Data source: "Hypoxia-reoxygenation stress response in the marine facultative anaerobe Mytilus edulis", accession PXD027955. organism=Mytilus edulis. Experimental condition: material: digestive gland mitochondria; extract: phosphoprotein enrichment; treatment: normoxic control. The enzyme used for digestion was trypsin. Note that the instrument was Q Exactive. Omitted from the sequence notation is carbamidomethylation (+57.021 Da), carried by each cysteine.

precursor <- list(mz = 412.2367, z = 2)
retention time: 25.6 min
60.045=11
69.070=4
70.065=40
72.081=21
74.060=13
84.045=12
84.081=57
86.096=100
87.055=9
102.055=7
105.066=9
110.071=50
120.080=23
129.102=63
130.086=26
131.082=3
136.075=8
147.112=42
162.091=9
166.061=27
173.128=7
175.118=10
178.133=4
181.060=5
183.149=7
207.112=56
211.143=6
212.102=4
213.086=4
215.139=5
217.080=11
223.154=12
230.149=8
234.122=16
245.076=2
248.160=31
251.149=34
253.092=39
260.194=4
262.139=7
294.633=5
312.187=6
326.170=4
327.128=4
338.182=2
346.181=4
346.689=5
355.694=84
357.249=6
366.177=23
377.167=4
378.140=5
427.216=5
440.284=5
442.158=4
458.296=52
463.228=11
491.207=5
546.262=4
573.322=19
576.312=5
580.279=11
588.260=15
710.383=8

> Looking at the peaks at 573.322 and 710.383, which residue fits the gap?
The peaks are 137.061 apart, matching histidine (H) with residue mass 137.059.

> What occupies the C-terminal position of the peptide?
Lysine, symbol K.

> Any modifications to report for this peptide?
No reportable modification.

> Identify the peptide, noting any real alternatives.
IHDPLTK
Conf.: high
Alternative assignments: nothing close

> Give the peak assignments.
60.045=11 ?
69.070=4 ?
70.065=40 immonium P
72.081=21 ?
74.060=13 immonium T
84.045=12 ?
84.081=57 immonium K-NH3
86.096=100 immonium L/I
87.055=9 ?
102.055=7 ?
105.066=9 ?
110.071=50 immonium H
120.080=23 ?
129.102=63 y1-H2O
130.086=26 y1-NH3
131.082=3 ?
136.075=8 ?
147.112=42 y1
162.091=9 ?
166.061=27 ?
173.128=7 ?
175.118=10 ?
178.133=4 ?
181.060=5 ?
183.149=7 PL-CO internal
207.112=56 ?
211.143=6 PL internal
212.102=4 ?
213.086=4 DP internal
215.139=5 LT internal
217.080=11 ?
223.154=12 a2
230.149=8 y2-H2O
234.122=16 ?
245.076=2 ?
248.160=31 y2
251.149=34 b2
253.092=39 HD internal
260.194=4 ?
262.139=7 ?
294.633=5 ?
312.187=6 ?
326.170=4 DPL internal
327.128=4 ?
338.182=2 a3
346.181=4 ?
346.689=5 y6-H2O(2+)
355.694=84 y6(2+)
357.249=6 ?
366.177=23 b3
377.167=4 ?
378.140=5 ?
427.216=5 DPLT internal
440.284=5 y4-H2O
442.158=4 ?
458.296=52 y4
463.228=11 b4
491.207=5 ?
546.262=4 ?
573.322=19 y5
576.312=5 b5
580.279=11 ?
588.260=15 ?
710.383=8 y6

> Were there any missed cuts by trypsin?
No missed sites.

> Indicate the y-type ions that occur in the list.
y1, y2, y4, y5 and y6.

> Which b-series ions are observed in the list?
b2, b3, b4 and b5.